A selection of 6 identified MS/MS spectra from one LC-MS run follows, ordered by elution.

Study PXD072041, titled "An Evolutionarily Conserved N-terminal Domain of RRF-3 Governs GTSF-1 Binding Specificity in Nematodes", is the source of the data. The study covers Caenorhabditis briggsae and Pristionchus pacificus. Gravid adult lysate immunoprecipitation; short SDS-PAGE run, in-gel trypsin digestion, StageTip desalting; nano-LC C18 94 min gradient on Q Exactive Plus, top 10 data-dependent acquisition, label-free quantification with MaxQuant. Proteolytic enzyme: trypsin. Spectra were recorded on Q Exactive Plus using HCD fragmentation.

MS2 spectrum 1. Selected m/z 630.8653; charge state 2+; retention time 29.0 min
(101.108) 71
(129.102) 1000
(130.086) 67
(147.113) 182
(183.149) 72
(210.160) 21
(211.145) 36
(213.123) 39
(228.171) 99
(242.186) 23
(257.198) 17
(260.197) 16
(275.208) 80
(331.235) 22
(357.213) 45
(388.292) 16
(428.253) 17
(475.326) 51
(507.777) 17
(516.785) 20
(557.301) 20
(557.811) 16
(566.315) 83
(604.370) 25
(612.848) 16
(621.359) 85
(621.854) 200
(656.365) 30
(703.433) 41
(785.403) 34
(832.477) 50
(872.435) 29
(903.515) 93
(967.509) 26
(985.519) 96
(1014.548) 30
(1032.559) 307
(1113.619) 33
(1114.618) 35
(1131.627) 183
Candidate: KVEAEVESLKK picked at isotope +1 (prob. 0.99)
Formula: C55H98N14O19
Intensity explained: 94%
Source protein: Unc-54 (WBGene00117763, A0A2A6B7G8)
Protein positions: 961-971
Measured neutral mass: 1259.716 Da (M+1 peak)
Peak annotations: a1 at 101.108; y1-H2O at 129.102; y1-NH3 at 130.086; y1 at 147.113; b2-H2O at 210.160; b2-NH3 at 211.145; b2 at 228.171; int(LK) at 242.186; y2-H2O at 257.198; y2 at 275.208; b3 at 357.213; y3 at 388.292; b4 at 428.253; y4 at 475.326; y9-H2O++ at 507.777; y9++ at 516.785; y10++ at 566.315; y5 at 604.370; parent-H2O++ at 621.359; parent-NH3++ at 621.854; b6 at 656.365; y6 at 703.433; b7 at 785.403; y7 at 832.477; b8 at 872.435; y8 at 903.515; b9-H2O at 967.509; b9 at 985.519; y9-H2O at 1014.548; y9 at 1032.559; b10 at 1113.619; b10 M+1 at 1114.618; y10 at 1131.627

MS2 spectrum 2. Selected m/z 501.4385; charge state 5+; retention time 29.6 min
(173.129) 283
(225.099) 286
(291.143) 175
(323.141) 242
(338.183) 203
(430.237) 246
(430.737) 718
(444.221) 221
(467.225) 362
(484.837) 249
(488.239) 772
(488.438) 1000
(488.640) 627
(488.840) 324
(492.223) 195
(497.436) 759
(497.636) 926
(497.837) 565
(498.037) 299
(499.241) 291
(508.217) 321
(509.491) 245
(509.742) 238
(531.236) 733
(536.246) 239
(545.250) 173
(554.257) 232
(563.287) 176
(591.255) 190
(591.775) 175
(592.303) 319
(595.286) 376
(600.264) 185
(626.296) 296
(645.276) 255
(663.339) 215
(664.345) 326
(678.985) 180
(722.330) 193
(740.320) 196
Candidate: HSIESADKDESIKSETVHDM[Oxidation]AR picked at isotope +2 (prob. 0.99)
Formula: C101H165N31O41S
Intensity explained: 77%
Measured neutral mass: 2502.156 Da (M+2 peak)
Peak annotations: b2 at 225.099; y5-CH4SO++ at 291.143; y5++ at 323.141; b3 at 338.183; y4-CH4SO at 444.221; b4 at 467.225; parent-CH4SO^5 at 488.239; parent-CH4SO^5 M+1 at 488.438; parent-CH4SO^5 M+2 at 488.640; parent-CH4SO^5 M+3 at 488.840; b9++ at 492.223; parent-H2O^5 at 497.436; parent-NH3^5 at 497.636; parent-NH3^5 M+1 at 497.837; parent-NH3^5 M+2 at 498.037; y9-CH4SO++ at 499.241; y4 at 508.217; y9++ at 531.236; b5-H2O at 536.246; y14+++ at 545.250; b5 at 554.257; y10-CH4SO++ at 563.287; b11-H2O++ at 591.255; y10++ at 595.286; b11++ at 600.264; y16+++ at 626.296; y5 at 645.276; y18+++ at 678.985; b7 at 740.320

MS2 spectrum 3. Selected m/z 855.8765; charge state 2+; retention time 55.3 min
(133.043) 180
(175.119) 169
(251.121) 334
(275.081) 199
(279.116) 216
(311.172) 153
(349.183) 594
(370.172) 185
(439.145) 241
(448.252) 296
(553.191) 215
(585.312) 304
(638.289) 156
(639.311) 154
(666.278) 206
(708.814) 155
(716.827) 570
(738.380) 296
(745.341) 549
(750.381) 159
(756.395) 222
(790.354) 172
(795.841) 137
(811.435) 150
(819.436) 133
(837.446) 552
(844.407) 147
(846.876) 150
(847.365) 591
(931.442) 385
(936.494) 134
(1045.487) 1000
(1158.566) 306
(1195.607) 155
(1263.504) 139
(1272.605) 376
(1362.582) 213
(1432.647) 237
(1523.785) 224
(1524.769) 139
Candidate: MFC[Carbamidomethyl]NINSVC[Carbamidomethyl]HVSSR (prob. 0.99)
Formula: C69H111N23O22S3
Intensity explained: 72%
Source protein: Emb-9 (WBGene00092082, A0A2A6BQ56)
Protein positions: 1598-1611
Measured neutral mass: 1709.738 Da
Peak annotations: imm(C(cam)) at 133.043; y1 at 175.119; a2 at 251.121; int(C[Carbamidomethyl]N) at 275.081; b2 at 279.116; y3 at 349.183; b3 at 439.145; y4 at 448.252; b4 at 553.191; y5 at 585.312; b5 at 666.278; y12++ at 716.827; y6 at 745.341; y13++ at 790.354; y7 at 844.407; parent-H2O++ at 846.876; parent-NH3++ at 847.365; y8 at 931.442; y9 at 1045.487; y10 at 1158.566; b10 at 1263.504; y11 at 1272.605; b11 at 1362.582; y12 at 1432.647

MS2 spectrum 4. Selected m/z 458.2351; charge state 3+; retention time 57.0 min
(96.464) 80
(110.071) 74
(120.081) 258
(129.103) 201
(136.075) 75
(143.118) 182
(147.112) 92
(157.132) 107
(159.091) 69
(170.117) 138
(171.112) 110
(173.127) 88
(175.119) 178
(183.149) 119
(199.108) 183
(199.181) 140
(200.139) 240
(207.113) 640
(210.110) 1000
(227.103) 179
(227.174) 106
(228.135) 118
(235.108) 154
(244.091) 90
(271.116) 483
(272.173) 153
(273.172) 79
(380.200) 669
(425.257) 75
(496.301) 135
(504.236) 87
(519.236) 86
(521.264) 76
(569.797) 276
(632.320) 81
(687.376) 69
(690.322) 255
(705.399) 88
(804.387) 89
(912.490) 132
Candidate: SFPESETVAHLR (prob. 0.90)
Formula: C60H93N17O20
Intensity explained: 34%
Measured neutral mass: 1371.683 Da
Peak annotations: imm(H) at 110.071; imm(F) at 120.081; y1 at 175.119; a2 at 207.113; b2 at 235.108; y10+++ at 380.200; y4 at 496.301; y10++ at 569.797; y8 at 912.490

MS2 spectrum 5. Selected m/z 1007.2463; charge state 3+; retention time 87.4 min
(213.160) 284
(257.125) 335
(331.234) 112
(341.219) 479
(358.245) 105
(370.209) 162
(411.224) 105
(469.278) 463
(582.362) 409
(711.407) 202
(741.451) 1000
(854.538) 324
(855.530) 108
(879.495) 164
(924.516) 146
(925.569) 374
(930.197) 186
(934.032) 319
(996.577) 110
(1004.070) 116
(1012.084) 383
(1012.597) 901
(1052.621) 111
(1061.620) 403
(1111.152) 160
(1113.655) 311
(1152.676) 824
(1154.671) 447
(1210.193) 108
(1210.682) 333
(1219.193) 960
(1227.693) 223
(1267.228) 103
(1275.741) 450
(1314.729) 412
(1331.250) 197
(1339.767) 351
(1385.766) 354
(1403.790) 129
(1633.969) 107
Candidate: VIQQIESVVRPGTIIASNTSALPIAEIAK picked at isotope +1 (prob. 0.99)
Formula: C134H232N36O42
Intensity explained: 93%
Source protein: Trifunctional enzyme subunit alpha, mitochondrial (WBGene00099283, A0A2A6BV34)
Protein positions: 449-477
Measured neutral mass: 3018.717 Da (M+1 peak)
Peak annotations: b2 at 213.160; int(QQ) at 257.125; y3 at 331.234; b3 at 341.219; int(IQQ) at 370.209; int(PIAE) at 411.224; b4 at 469.278; b5 at 582.362; b6 at 711.407; y7 at 741.451; y8 at 854.538; b8-H2O at 879.495; y9 at 925.569; y19++ at 934.032; b9 at 996.577; b19++ at 1004.070; y20++ at 1012.084; y10 at 1012.597; y21-H2O++ at 1052.621; y21++ at 1061.620; y22++ at 1111.152; y11 at 1113.655; b10 at 1152.676; y23++ at 1154.671; y24-H2O++ at 1210.193; y24++ at 1219.193; y12 at 1227.693; y25-NH3++ at 1267.228; y25++ at 1275.741; y13 at 1314.729; y26-NH3++ at 1331.250; y26++ at 1339.767; y14 at 1385.766; y27++ at 1403.790; b15 at 1633.969

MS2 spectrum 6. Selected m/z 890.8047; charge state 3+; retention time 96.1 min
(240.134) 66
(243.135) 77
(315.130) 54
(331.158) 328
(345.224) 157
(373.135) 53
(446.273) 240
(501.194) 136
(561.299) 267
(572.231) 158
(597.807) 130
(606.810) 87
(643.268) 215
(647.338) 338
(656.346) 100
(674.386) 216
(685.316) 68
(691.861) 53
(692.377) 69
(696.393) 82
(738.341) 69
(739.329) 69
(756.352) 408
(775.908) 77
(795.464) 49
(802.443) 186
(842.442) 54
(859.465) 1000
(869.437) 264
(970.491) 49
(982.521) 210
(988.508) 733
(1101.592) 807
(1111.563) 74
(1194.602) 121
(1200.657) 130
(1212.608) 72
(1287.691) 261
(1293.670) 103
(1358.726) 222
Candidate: AADDQAAILIETVASVLEGQIDTGLR picked at isotope +1 (prob. 0.99)
Formula: C114H193N31O42
Intensity explained: 82%
Source protein: Rpn-2 (WBGene00106958, A0A454XI76)
Protein positions: 189-214
Measured neutral mass: 2669.392 Da (M+1 peak)
Peak annotations: int(IE) at 243.135; int(DQA) at 315.130; y3 at 345.224; b4 at 373.135; y4 at 446.273; b5 at 501.194; y5 at 561.299; b6 at 572.231; b7 at 643.268; y6 at 674.386; b8-H2O at 738.341; b8-NH3 at 739.329; b8 at 756.352; y7 at 802.443; y8-NH3 at 842.442; y8 at 859.465; b9 at 869.437; y9-H2O at 970.491; b10 at 982.521; y9 at 988.508; y10 at 1101.592; b11 at 1111.563; b12-H2O at 1194.602; y11 at 1200.657; b12 at 1212.608; y12 at 1287.691; b13-H2O at 1293.670; y13 at 1358.726